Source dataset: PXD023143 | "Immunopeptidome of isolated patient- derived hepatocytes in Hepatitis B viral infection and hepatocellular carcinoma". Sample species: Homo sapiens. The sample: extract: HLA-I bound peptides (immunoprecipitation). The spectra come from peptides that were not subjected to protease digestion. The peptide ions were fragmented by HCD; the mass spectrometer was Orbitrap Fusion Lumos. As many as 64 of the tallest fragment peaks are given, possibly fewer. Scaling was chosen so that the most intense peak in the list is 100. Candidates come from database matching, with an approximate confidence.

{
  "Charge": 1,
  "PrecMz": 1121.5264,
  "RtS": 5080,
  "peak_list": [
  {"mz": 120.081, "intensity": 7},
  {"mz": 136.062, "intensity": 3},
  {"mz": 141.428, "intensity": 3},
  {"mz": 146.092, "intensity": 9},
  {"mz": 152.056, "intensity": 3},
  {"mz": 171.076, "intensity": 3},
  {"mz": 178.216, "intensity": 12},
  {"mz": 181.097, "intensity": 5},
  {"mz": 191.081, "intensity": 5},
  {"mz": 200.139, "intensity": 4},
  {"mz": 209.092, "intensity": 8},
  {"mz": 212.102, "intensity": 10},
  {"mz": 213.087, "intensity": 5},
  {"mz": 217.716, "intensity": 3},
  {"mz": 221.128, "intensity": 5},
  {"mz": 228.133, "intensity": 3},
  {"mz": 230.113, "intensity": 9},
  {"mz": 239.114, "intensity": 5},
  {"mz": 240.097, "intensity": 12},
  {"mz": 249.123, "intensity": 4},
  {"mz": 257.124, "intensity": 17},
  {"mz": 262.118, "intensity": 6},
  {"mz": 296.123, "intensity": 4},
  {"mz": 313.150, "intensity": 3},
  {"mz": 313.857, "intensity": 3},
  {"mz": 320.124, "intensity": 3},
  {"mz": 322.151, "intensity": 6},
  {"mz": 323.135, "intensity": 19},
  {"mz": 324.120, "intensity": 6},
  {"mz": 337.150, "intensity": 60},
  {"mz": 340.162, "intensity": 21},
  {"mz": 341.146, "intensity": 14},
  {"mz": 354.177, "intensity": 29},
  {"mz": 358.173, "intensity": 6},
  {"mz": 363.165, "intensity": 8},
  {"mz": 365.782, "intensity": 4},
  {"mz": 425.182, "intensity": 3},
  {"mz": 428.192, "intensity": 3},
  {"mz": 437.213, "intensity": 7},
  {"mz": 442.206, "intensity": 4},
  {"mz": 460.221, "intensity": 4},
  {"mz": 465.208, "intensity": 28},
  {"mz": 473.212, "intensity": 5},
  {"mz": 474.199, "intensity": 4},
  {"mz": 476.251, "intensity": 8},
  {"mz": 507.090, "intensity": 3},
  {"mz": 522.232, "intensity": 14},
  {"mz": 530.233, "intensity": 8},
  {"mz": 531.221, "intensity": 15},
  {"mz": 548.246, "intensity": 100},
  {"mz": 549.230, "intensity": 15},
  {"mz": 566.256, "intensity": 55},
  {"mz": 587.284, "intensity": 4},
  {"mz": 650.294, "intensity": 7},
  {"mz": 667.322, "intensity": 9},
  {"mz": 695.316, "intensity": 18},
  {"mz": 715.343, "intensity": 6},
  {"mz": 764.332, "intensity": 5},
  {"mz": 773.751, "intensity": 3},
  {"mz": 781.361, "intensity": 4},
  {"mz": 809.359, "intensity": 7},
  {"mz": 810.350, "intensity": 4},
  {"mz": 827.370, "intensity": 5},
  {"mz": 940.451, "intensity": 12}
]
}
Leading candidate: [-17.0265]-QPQQTFNIY (high, 99%)
Formula: C52H72N12O16 | Calculated mass: 1120.5189 Da | Error: +0.2 ppm | Share of listed intensity explained: 66% | Bonds covered: 6 of 8 | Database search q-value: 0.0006 | From protein: Stabilin-1 (STAB1, Q9NY15) | Position in protein: 468-476
Peak labels: 120.081 -> Imm-F; 181.097 -> a2; 200.139 -> int. NI-CO; 209.092 -> b2; 212.102 -> int. QT-H2O; 221.128 -> int. TF-CO; 228.133 -> int. NI; 230.113 -> int. QT; 249.123 -> int. TF; 257.124 -> int. QQ; 262.118 -> int. FN; 337.150 -> b3; 340.162 -> int. QQT-H2O; 354.177 -> int. PQQ; 358.173 -> int. QQT; 363.165 -> int. TFN; 437.213 -> a4; 465.208 -> b4; 476.251 -> int. TFNI; 548.246 -> b5-H2O; 549.230 -> b5-NH3; 566.256 -> b5; 695.316 -> b6-H2O; 809.359 -> b7-H2O; 827.370 -> b7; 940.451 -> b8